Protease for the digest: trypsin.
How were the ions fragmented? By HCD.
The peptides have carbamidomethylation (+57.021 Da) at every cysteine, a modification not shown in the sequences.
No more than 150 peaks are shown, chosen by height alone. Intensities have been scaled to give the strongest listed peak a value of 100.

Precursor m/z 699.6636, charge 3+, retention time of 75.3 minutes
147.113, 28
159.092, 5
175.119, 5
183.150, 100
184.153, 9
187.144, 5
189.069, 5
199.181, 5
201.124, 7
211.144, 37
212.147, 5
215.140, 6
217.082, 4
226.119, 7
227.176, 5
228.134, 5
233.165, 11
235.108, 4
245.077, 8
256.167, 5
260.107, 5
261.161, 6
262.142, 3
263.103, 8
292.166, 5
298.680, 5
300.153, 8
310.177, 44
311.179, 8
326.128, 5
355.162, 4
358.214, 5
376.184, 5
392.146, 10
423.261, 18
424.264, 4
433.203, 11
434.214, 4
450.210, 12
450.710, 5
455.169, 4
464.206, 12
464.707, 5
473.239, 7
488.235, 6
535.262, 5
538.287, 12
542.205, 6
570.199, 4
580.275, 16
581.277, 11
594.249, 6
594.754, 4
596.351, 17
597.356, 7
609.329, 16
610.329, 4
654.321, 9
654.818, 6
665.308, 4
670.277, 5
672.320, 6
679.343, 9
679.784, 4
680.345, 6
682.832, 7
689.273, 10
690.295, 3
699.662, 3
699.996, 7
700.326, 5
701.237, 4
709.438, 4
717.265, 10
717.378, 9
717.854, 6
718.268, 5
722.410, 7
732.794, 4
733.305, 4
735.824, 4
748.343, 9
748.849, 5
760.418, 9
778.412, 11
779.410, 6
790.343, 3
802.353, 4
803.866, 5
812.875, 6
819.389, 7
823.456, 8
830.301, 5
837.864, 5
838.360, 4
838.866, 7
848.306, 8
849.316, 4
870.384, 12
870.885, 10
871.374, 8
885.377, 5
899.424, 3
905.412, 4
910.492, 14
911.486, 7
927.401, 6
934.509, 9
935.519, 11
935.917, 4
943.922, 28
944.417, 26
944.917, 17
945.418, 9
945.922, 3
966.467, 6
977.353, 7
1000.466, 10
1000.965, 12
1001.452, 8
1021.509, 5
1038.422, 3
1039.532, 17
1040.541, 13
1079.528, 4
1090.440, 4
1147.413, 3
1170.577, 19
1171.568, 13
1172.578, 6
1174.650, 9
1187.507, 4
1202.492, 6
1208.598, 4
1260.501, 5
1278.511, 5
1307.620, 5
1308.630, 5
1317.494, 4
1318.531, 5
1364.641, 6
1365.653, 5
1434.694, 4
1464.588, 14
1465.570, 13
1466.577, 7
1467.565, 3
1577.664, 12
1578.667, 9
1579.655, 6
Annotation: 147.113 is y_1, 310.177 is y_2, 423.261 is y_3, 538.287 is y_4, 609.329 is y_5, 722.410 is y_6, 823.456 is y_7, 910.492 is y_8, 1039.532 is y_9, 1170.577 is y_10, 1307.620 is y_11, 654.321 is y_11^2, 1364.641 is y_12, 682.832 is y_12^2, 748.343 is y_13^2, 812.875 is y_14^2, 870.384 is y_15^2, 943.922 is y_16^2, 1000.466 is y_17^2, 211.144 is b_2, 358.214 is b_3, 473.239 is b_4, 790.343 is b_7, 927.401 is b_8, 464.206 is b_8^2, 594.249 is b_10^2, 837.864 is b_15^2, 292.166 is y_2-18, 1021.509 is y_9-18, 803.866 is y_14-18^2, 735.824 is b_13-18^2, 183.150 is a_2, 699.662 is precursor^3, 187.144 is int(TL-28), 189.069 is int(MG), 215.140 is int(TL), 217.082 is int(ES), 233.165 is int(LF-28), 235.108 is int(FD-28), 245.077 is int(DE), 261.161 is int(LF), 263.103 is int(FD), 326.128 is int(MGH), 392.146 is int(FDE), 455.169 is int(EMGH), 184.153 is a_2 iso1, 212.147 is b_2 iso1, 311.179 is y_2 iso1, 424.264 is y_3 iso1, 464.707 is b_8^2 iso1, 594.754 is b_10^2 iso1, 610.329 is y_5 iso1, 654.818 is y_11^2 iso1, 699.996 is precursor^3 iso1, 700.326 is precursor^3 iso2, 748.849 is y_13^2 iso1, 838.360 is b_15^2 iso1, 838.866 is b_15^2 iso2, 870.885 is y_15^2 iso1, 944.417 is y_16^2 iso1, 944.917 is y_16^2 iso2, 945.418 is y_16^2 iso3, 1000.965 is y_17^2 iso1, 1040.541 is y_9 iso1, 1308.630 is y_11 iso1, 1365.653 is y_12 iso1
Sequence: PLFDEMGHMESTLADIYK
Conf.: confident, 99%
PTMs: none | Bonds covered: 17 of 17 | Measured neutral mass: 2095.969 Da | Order not shown by the fragments: none